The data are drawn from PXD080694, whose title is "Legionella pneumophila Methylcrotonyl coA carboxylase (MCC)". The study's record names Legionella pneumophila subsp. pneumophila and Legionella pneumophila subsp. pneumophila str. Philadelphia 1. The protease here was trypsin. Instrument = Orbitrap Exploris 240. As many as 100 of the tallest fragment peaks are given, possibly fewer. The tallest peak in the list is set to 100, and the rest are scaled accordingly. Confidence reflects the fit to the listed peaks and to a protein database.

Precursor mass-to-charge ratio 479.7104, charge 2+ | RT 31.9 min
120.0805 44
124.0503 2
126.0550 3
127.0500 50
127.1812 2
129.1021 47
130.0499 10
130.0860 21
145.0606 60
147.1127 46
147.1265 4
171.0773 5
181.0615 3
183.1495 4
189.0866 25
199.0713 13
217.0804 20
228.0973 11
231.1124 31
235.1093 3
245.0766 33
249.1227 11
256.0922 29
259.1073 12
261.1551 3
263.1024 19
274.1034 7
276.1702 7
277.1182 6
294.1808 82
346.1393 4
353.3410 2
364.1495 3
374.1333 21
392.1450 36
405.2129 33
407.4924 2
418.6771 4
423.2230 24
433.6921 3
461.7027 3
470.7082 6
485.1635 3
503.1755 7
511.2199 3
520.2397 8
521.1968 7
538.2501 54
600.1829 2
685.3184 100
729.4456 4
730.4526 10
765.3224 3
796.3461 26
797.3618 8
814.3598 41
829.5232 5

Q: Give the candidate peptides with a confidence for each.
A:
1) GSEFDEFK, probability 99%

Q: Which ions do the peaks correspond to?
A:
120.08 → immonium F
127.05 → b2-H2O
129.10 → y1-H2O
130.09 → y1-NH3
145.06 → b2
147.11 → y1
189.09 → internal SE-CO
199.07 → internal SE-H2O
217.08 → internal SE
235.11 → internal FD-CO
245.08 → internal DE
249.12 → internal EF-CO
256.09 → b3-H2O
259.11 → internal EF-H2O
263.10 → internal FD
274.10 → b3
276.17 → y2-H2O
277.12 → internal EF
294.18 → y2
346.14 → internal SEF-H2O
364.15 → internal SEF
374.13 → internal EFD-H2O
392.15 → internal EFD
405.21 → y3-H2O
423.22 → y3
470.71 → precursor-H2O(2+)
520.24 → y4-H2O
538.25 → y4
685.32 → y5
796.35 → y6-H2O
814.36 → y6

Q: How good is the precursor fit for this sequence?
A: Compared with the calculated m/z (479.7113), the error amounts to -1.8 ppm.

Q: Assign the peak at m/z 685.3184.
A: That peak, m/z 685.3184, is y5: the last 5 residues (FDEFK), charge 1+.

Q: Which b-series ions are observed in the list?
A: b2 and b3.

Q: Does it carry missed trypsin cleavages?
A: It has none.